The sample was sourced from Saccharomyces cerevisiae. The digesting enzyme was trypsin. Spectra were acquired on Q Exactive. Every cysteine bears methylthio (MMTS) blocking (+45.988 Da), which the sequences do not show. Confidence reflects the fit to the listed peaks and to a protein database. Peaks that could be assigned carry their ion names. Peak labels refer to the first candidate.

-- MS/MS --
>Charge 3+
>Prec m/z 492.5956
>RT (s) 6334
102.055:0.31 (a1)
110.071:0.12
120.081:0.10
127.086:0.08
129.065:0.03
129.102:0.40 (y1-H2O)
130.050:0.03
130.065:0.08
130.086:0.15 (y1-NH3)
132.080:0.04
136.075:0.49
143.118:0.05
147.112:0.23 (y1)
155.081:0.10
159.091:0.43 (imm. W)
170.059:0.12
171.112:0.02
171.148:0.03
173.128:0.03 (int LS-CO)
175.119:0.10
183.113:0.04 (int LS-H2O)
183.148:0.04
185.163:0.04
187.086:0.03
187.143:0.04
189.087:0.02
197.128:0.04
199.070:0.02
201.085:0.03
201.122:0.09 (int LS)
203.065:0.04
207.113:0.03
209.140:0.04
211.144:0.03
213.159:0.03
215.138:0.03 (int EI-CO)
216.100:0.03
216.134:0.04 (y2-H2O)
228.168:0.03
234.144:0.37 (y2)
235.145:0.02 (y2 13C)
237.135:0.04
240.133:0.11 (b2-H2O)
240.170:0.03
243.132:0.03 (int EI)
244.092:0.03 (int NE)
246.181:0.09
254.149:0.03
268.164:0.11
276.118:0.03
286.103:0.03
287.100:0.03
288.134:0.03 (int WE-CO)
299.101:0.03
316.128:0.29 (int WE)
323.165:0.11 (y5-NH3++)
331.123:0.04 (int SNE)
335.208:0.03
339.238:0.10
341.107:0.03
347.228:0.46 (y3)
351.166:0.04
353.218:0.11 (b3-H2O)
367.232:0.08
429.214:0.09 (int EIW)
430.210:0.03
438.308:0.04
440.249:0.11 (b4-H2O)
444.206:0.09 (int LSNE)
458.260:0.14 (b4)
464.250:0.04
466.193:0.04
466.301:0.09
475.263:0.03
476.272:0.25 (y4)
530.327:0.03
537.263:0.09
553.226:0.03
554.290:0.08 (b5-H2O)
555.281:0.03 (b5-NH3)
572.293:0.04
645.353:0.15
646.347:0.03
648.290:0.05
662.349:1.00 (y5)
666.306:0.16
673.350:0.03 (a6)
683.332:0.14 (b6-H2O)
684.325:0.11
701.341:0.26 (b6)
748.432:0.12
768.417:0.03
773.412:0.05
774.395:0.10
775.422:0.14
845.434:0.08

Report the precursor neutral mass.
Multiplying (m/z − 1.00728) by 3 gives a neutral mass of 1474.765 Da.

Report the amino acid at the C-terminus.
Lysine, written K.

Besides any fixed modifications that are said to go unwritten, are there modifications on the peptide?
No modifications to list.

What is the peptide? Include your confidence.
EKLSNEIWELSK
Estimated confidence: almost certain, 99%
Other candidates: none in contention

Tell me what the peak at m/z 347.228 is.
Identity of m/z 347.228: y3 - the last 3 residues (LSK), charge 1+.

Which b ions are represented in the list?
b4 and b6.

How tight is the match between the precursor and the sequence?
Against the calculated m/z of 492.5962, the error is -1.2 ppm.

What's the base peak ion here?
mz=662.349; ion=y5; description=the last 5 residues (WELSK), charge 1+